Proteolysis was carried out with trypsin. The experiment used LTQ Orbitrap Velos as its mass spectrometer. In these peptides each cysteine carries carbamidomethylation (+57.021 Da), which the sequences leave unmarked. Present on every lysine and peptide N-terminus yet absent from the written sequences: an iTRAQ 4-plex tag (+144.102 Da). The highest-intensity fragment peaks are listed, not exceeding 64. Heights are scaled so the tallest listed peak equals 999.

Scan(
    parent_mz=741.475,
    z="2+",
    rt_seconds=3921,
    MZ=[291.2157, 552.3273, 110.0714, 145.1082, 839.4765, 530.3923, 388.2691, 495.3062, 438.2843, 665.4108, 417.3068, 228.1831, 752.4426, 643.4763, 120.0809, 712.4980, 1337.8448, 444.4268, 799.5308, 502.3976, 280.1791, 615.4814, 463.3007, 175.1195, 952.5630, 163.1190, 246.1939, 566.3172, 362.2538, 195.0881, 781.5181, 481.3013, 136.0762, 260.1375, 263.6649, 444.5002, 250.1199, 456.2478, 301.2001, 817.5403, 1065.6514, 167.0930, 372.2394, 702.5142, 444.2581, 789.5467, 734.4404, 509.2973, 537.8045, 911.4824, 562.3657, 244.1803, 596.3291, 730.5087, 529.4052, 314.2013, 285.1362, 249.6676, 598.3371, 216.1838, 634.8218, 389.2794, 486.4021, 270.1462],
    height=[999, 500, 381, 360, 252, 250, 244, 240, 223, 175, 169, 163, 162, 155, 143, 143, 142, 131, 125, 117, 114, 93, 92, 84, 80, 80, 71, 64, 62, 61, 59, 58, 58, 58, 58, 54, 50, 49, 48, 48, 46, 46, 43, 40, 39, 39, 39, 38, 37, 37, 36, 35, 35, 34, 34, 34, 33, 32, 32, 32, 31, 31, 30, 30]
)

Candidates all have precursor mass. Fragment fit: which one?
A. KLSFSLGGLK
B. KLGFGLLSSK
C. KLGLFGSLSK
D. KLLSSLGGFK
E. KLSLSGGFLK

Selected: D, KLLSSLGGFK.

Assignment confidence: 99%
What each peak is: 120.0809 is imm. F; 145.1082 is cleaved tag; 291.2157 is y1; 417.3068 is b1; 438.2843 is y2; 495.3062 is y3; 502.3976 is a2; 530.3923 is b2; 552.3273 is y4; 615.4814 is a3; 643.4763 is b3; 665.4108 is y5; 702.5142 is a4; 712.4980 is b4-H2O; 730.5087 is b4; 734.4404 is y6-H2O; 752.4426 is y6; 789.5467 is a5; 799.5308 is b5-H2O; 817.5403 is b5; 839.4765 is y7; 952.5630 is y8; 1065.6514 is y9